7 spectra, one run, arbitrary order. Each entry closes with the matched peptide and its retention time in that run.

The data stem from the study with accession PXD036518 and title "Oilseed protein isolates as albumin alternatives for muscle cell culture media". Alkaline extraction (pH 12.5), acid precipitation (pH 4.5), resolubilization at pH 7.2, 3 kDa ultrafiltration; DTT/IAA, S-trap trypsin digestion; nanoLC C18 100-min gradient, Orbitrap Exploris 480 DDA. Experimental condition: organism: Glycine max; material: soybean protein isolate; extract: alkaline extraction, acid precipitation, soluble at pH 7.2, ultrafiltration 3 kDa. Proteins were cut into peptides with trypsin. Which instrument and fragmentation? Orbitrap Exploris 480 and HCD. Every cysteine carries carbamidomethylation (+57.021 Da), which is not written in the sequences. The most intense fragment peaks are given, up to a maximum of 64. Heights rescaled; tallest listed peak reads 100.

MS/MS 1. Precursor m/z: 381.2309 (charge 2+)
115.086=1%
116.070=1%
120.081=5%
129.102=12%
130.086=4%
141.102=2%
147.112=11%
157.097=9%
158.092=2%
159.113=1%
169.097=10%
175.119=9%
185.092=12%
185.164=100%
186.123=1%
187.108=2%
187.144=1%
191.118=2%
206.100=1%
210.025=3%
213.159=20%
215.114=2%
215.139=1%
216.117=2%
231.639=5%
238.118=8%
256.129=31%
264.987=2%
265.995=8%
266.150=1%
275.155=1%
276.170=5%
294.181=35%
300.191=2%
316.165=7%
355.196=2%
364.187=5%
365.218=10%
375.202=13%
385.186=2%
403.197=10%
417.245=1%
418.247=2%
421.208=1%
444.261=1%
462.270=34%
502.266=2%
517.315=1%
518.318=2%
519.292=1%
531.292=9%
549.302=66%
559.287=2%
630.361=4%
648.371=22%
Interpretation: LVSPAFK
Estimated probability: 0.99
Assignments:
115.086=1% <none>
116.070=1% <none>
120.081=5% <imm(F)>
129.102=12% <y1-H2O>
130.086=4% <y1-NH3>
141.102=2% <int PA-CO>
147.112=11% <y1>
157.097=9% <int SP-CO>
158.092=2% <none>
159.113=1% <int VS-CO>
169.097=10% <int PA>
175.119=9% <none>
185.092=12% <int SP>
185.164=100% <a2>
186.123=1% <none>
187.108=2% <int VS>
187.144=1% <none>
191.118=2% <none>
206.100=1% <none>
210.025=3% <none>
213.159=20% <b2>
215.114=2% <none>
215.139=1% <none>
216.117=2% <none>
231.639=5% <y4^2+>
238.118=8% <int SPA-H2O>
256.129=31% <int SPA>
264.987=2% <none>
265.995=8% <none>
266.150=1% <y5-H2O^2+>
275.155=1% <y5^2+>
276.170=5% <y2-H2O>
294.181=35% <y2>
300.191=2% <b3>
316.165=7% <int PAF>
355.196=2% <int VSPA>
364.187=5% <none>
365.218=10% <y3>
375.202=13% <none>
385.186=2% <none>
403.197=10% <int SPAF>
417.245=1% <none>
418.247=2% <none>
421.208=1% <none>
444.261=1% <y4-H2O>
462.270=34% <y4>
502.266=2% <none>
517.315=1% <none>
518.318=2% <none>
519.292=1% <none>
531.292=9% <y5-H2O>
549.302=66% <y5>
559.287=2% <none>
630.361=4% <y6-H2O>
648.371=22% <y6>
tR = 37.6 min

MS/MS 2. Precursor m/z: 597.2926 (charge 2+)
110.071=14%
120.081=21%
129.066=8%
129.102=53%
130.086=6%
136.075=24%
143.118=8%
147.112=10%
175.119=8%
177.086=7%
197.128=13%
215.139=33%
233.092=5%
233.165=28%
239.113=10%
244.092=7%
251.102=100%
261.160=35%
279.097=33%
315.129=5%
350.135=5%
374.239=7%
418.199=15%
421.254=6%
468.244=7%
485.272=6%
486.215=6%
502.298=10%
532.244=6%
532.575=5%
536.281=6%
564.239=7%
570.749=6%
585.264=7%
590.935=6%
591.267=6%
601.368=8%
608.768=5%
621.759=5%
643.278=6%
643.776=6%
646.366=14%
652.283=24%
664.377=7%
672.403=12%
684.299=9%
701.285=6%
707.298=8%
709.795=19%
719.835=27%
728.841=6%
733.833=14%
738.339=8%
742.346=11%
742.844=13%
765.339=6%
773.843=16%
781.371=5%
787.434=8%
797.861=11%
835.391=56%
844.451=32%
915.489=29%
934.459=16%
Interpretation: DYAGDAVQNIK
Estimated probability: 0.99
Assignments:
110.071=14% <none>
120.081=21% <none>
129.066=8% <none>
129.102=53% <y1-H2O>
130.086=6% <y1-NH3>
136.075=24% <imm(Y)>
143.118=8% <none>
147.112=10% <y1>
175.119=8% <none>
177.086=7% <none>
197.128=13% <none>
215.139=33% <none>
233.092=5% <none>
233.165=28% <none>
239.113=10% <none>
244.092=7% <int AGD>
251.102=100% <a2>
261.160=35% <none>
279.097=33% <b2>
315.129=5% <int AGDA>
350.135=5% <b3>
374.239=7% <y3>
418.199=15% <none>
421.254=6% <none>
468.244=7% <none>
485.272=6% <y4-NH3>
486.215=6% <none>
502.298=10% <y4>
532.244=6% <none>
532.575=5% <none>
536.281=6% <none>
564.239=7% <none>
570.749=6% <none>
585.264=7% <none>
590.935=6% <none>
591.267=6% <none>
601.368=8% <y5>
608.768=5% <none>
621.759=5% <none>
643.278=6% <none>
643.776=6% <none>
646.366=14% <none>
652.283=24% <none>
664.377=7% <none>
672.403=12% <y6>
684.299=9% <none>
701.285=6% <none>
707.298=8% <none>
709.795=19% <none>
719.835=27% <none>
728.841=6% <none>
733.833=14% <none>
738.339=8% <none>
742.346=11% <none>
742.844=13% <none>
765.339=6% <none>
773.843=16% <none>
781.371=5% <none>
787.434=8% <y7>
797.861=11% <none>
835.391=56% <none>
844.451=32% <y8>
915.489=29% <y9>
934.459=16% <none>
tR = 40.7 min

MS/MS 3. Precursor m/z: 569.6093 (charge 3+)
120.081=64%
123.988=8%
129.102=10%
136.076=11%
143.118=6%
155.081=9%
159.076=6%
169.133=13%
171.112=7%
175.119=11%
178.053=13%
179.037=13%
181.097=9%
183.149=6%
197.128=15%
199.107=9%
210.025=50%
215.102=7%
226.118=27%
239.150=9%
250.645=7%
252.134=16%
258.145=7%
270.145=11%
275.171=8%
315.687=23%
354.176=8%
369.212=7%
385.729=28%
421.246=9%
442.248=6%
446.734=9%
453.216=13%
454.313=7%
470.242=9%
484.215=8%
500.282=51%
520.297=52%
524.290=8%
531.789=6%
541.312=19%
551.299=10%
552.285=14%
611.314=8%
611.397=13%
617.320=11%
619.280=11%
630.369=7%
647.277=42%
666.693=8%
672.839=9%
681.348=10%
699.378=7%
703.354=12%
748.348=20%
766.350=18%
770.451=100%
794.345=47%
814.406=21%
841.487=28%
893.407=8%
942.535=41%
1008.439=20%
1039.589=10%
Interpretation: [-17.0265]-QRESYFVDAQPQQK
Estimated probability: 0.99
Assignments:
120.081=64% <imm(F)>
123.988=8% <none>
129.102=10% <y1-H2O>
136.076=11% <imm(Y)>
143.118=6% <none>
155.081=9% <none>
159.076=6% <none>
169.133=13% <none>
171.112=7% <none>
175.119=11% <none>
178.053=13% <none>
179.037=13% <none>
181.097=9% <none>
183.149=6% <none>
197.128=15% <none>
199.107=9% <none>
210.025=50% <none>
215.102=7% <none>
226.118=27% <none>
239.150=9% <none>
250.645=7% <y4^2+>
252.134=16% <none>
258.145=7% <y2-NH3>
270.145=11% <none>
275.171=8% <y2>
315.687=23% <none>
354.176=8% <int QPQ>
369.212=7% <none>
385.729=28% <none>
421.246=9% <none>
442.248=6% <none>
446.734=9% <none>
453.216=13% <none>
454.313=7% <none>
470.242=9% <none>
484.215=8% <b4>
500.282=51% <y4>
520.297=52% <none>
524.290=8% <none>
531.789=6% <none>
541.312=19% <none>
551.299=10% <none>
552.285=14% <none>
611.314=8% <y5-NH3>
611.397=13% <none>
617.320=11% <none>
619.280=11% <a5>
630.369=7% <none>
647.277=42% <b5>
666.693=8% <none>
672.839=9% <none>
681.348=10% <none>
699.378=7% <y6>
703.354=12% <none>
748.348=20% <none>
766.350=18% <a6>
770.451=100% <none>
794.345=47% <b6>
814.406=21% <y7>
841.487=28% <none>
893.407=8% <b7>
942.535=41% <none>
1008.439=20% <b8>
1039.589=10% <none>
tR = 41.4 min

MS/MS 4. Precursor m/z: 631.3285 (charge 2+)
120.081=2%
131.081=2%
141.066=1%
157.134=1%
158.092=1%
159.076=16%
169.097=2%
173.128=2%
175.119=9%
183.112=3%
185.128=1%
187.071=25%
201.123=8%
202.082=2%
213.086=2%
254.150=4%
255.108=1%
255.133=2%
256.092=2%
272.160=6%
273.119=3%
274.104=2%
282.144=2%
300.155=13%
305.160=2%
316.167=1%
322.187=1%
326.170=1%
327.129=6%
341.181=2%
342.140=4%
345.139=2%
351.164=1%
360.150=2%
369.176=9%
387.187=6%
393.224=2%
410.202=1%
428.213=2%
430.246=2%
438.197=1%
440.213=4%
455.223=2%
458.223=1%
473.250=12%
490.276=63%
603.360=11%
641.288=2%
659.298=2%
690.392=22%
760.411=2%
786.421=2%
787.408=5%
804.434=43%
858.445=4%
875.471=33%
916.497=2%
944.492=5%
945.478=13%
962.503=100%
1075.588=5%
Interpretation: DAISANSIPAFR
Estimated probability: 0.99
Assignments:
120.081=2% <imm(F)>
131.081=2% <none>
141.066=1% <none>
157.134=1% <int AI-CO>
158.092=1% <y1-NH3>
159.076=16% <a2>
169.097=2% <int PA>
173.128=2% <int IS-CO>
175.119=9% <y1>
183.112=3% <int IS-H2O>
185.128=1% <int AI>
187.071=25% <b2>
201.123=8% <int IS>
202.082=2% <int NS>
213.086=2% <none>
254.150=4% <none>
255.108=1% <int SAN-H2O>
255.133=2% <none>
256.092=2% <none>
272.160=6% <a3>
273.119=3% <int SAN>
274.104=2% <none>
282.144=2% <b3-H2O>
300.155=13% <b3>
305.160=2% <y2-NH3>
316.167=1% <int PAF>
322.187=1% <y2>
326.170=1% <none>
327.129=6% <none>
341.181=2% <none>
342.140=4% <none>
345.139=2% <none>
351.164=1% <none>
360.150=2% <int SANS>
369.176=9% <b4-H2O>
387.187=6% <b4>
393.224=2% <y3>
410.202=1% <none>
428.213=2% <none>
430.246=2% <none>
438.197=1% <none>
440.213=4% <b5-H2O>
455.223=2% <none>
458.223=1% <b5>
473.250=12% <y4-NH3>
490.276=63% <y4>
603.360=11% <y5>
641.288=2% <b7-H2O>
659.298=2% <b7>
690.392=22% <y6>
760.411=2% <none>
786.421=2% <y7-H2O>
787.408=5% <y7-NH3>
804.434=43% <y7>
858.445=4% <y8-NH3>
875.471=33% <y8>
916.497=2% <none>
944.492=5% <y9-H2O>
945.478=13% <y9-NH3>
962.503=100% <y9>
1075.588=5% <y10>
tR = 51.0 min

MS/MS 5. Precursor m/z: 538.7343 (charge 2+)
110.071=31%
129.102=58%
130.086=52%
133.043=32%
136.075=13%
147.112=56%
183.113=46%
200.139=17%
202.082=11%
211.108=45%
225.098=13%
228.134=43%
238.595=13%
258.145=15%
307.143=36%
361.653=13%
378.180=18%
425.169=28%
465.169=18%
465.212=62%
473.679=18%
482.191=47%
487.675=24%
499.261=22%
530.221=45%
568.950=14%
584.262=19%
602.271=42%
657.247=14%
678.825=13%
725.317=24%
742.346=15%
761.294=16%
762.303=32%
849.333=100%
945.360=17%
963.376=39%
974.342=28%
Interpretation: LNSCHSACK
Estimated probability: 0.99
Assignments:
110.071=31% <imm(H)>
129.102=58% <y1-H2O>
130.086=52% <y1-NH3>
133.043=32% <imm(C(cam))>
136.075=13% <none>
147.112=56% <y1>
183.113=46% <none>
200.139=17% <a2>
202.082=11% <int NS>
211.108=45% <b2-NH3>
225.098=13% <int HS>
228.134=43% <b2>
238.595=13% <none>
258.145=15% <none>
307.143=36% <y2>
361.653=13% <none>
378.180=18% <y3>
425.169=28% <y7^2+>
465.169=18% <none>
465.212=62% <y4>
473.679=18% <y8-NH3^2+>
482.191=47% <y8^2+>
487.675=24% <none>
499.261=22% <none>
530.221=45% <parent-NH3^2+>
568.950=14% <none>
584.262=19% <y5-H2O>
602.271=42% <y5>
657.247=14% <none>
678.825=13% <none>
725.317=24% <none>
742.346=15% <none>
761.294=16% <none>
762.303=32% <y6>
849.333=100% <y7>
945.360=17% <y8-H2O>
963.376=39% <y8>
974.342=28% <none>
tR = 13.5 min

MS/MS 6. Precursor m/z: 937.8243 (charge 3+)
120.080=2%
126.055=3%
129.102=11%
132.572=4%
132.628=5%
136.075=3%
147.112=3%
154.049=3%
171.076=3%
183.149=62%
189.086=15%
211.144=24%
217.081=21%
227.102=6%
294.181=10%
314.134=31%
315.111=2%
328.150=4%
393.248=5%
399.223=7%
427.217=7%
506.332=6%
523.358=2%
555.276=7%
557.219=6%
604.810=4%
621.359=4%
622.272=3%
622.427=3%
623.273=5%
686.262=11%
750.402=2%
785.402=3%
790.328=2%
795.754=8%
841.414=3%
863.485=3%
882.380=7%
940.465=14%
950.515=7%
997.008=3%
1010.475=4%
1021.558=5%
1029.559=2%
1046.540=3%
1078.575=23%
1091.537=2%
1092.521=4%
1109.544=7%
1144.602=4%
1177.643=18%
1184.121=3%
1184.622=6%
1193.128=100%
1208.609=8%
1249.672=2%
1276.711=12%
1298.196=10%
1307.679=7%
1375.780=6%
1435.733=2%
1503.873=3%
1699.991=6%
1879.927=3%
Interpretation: SEPIPETNDEPVKVVVGASLEDIVFK
Estimated probability: 0.99
Assignments:
120.080=2% <imm(F)>
126.055=3% <none>
129.102=11% <y1-H2O>
132.572=4% <none>
132.628=5% <none>
136.075=3% <none>
147.112=3% <y1>
154.049=3% <none>
171.076=3% <none>
183.149=62% <int PI-CO>
189.086=15% <a2>
211.144=24% <int PI>
217.081=21% <b2>
227.102=6% <int EP>
294.181=10% <y2>
314.134=31% <b3>
315.111=2% <none>
328.150=4% <int PET>
393.248=5% <y3>
399.223=7% <a4>
427.217=7% <b4>
506.332=6% <y4>
523.358=2% <int PVKVV>
555.276=7% <none>
557.219=6% <int PETND>
604.810=4% <none>
621.359=4% <y5>
622.272=3% <none>
622.427=3% <int PVKVVV>
623.273=5% <none>
686.262=11% <int PETNDE>
750.402=2% <y6>
785.402=3% <none>
790.328=2% <none>
795.754=8% <none>
841.414=3% <none>
863.485=3% <y7>
882.380=7% <none>
940.465=14% <none>
950.515=7% <y8>
997.008=3% <none>
1010.475=4% <none>
1021.558=5% <y9>
1029.559=2% <y19^2+>
1046.540=3% <none>
1078.575=23% <y10>
1091.537=2% <none>
1092.521=4% <none>
1109.544=7% <none>
1144.602=4% <y21^2+>
1177.643=18% <y11>
1184.121=3% <y22-H2O^2+>
1184.622=6% <y22-NH3^2+>
1193.128=100% <y22^2+>
1208.609=8% <none>
1249.672=2% <y23^2+>
1276.711=12% <y12>
1298.196=10% <y24^2+>
1307.679=7% <none>
1375.780=6% <y13>
1435.733=2% <none>
1503.873=3% <y14>
1699.991=6% <y16>
1879.927=3% <none>
tR = 62.2 min

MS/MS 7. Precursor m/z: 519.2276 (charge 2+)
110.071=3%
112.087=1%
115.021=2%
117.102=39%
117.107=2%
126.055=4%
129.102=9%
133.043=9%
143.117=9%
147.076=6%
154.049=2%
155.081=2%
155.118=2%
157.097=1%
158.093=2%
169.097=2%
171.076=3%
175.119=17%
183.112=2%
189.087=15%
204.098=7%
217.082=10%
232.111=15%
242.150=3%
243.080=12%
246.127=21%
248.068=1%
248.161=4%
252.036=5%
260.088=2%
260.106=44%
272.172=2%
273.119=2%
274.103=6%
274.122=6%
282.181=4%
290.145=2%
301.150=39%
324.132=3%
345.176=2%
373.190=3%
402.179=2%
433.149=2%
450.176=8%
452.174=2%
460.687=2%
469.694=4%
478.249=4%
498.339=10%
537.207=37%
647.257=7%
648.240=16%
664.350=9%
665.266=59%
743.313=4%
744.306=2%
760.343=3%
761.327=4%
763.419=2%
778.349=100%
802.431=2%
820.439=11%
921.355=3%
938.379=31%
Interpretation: VCLQSCDR
Estimated probability: 0.99
Assignments:
110.071=3% <none>
112.087=1% <imm(R-NH3)>
115.021=2% <none>
117.102=39% <none>
117.107=2% <none>
126.055=4% <none>
129.102=9% <none>
133.043=9% <imm(C(cam))>
143.117=9% <none>
147.076=6% <none>
154.049=2% <none>
155.081=2% <none>
155.118=2% <none>
157.097=1% <none>
158.093=2% <y1-NH3>
169.097=2% <none>
171.076=3% <none>
175.119=17% <y1>
183.112=2% <none>
189.087=15% <none>
204.098=7% <none>
217.082=10% <none>
232.111=15% <a2>
242.150=3% <int LQ>
243.080=12% <none>
246.127=21% <int CL-CO>
248.068=1% <int SC>
248.161=4% <none>
252.036=5% <none>
260.088=2% <none>
260.106=44% <b2>
272.172=2% <none>
273.119=2% <y2-NH3>
274.103=6% <none>
274.122=6% <int CL>
282.181=4% <none>
290.145=2% <y2>
301.150=39% <none>
324.132=3% <y5-H2O^2+>
345.176=2% <none>
373.190=3% <b3>
402.179=2% <int CLQ>
433.149=2% <y3-NH3>
450.176=8% <y3>
452.174=2% <none>
460.687=2% <y7-H2O^2+>
469.694=4% <y7^2+>
478.249=4% <none>
498.339=10% <none>
537.207=37% <y4>
647.257=7% <y5-H2O>
648.240=16% <y5-NH3>
664.350=9% <none>
665.266=59% <y5>
743.313=4% <none>
744.306=2% <none>
760.343=3% <y6-H2O>
761.327=4% <y6-NH3>
763.419=2% <none>
778.349=100% <y6>
802.431=2% <none>
820.439=11% <none>
921.355=3% <y7-NH3>
938.379=31% <y7>
tR = 31.6 min